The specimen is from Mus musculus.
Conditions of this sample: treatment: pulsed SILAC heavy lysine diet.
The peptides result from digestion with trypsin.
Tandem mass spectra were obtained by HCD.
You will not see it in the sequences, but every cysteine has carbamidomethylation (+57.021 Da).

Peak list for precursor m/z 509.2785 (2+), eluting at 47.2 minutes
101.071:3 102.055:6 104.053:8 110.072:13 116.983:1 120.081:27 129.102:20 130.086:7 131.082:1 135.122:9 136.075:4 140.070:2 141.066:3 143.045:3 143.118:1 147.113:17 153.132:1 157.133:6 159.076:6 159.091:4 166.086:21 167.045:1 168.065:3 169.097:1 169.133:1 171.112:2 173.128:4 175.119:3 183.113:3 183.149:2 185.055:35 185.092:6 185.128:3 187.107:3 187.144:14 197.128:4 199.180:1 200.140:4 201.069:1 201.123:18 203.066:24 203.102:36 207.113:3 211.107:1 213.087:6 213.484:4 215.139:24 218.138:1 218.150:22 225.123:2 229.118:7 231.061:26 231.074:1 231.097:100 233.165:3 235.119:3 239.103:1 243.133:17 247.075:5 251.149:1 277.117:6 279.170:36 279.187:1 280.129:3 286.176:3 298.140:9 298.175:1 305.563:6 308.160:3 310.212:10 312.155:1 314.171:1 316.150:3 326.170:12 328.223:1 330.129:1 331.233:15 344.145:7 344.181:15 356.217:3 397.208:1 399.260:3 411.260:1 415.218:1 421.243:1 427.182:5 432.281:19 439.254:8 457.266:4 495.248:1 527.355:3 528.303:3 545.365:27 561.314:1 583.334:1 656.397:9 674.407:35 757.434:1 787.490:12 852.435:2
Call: DDLELTLAK 0.99
Modified residues: none
Formula: C44H76N10O17
Calculated mass: 1016.5390 Da
Precursor error: +3.4 ppm
Explained intensity: 39%
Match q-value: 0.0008
Precursor neutral mass: 1016.542 Da
Specificity: one end was not made by the enzyme
Ions assigned: {"147.113": "y1 +K", "218.150": "y2 +A", "331.233": "y3 +L", "432.281": "y4 +T", "545.365": "y5 +L", "674.407": "y6 +E", "787.490": "y7 +L", "231.061": "b2 +DD", "344.145": "b3 +L", "129.102": "y1-H2O", "130.086": "y1-NH3", "200.140": "y2-H2O", "201.123": "y2-NH3", "527.355": "y5-H2O", "656.397": "y6-H2O", "203.066": "a2", "316.150": "a3", "286.176": "int. TLA", "310.212": "int. LTL-H2O", "326.170": "int. ELT-H2O", "328.223": "int. LTL", "344.181": "int. ELT", "356.217": "int. LEL", "399.260": "int. LTLA", "457.266": "int. LELT", "102.055": "E immonium"}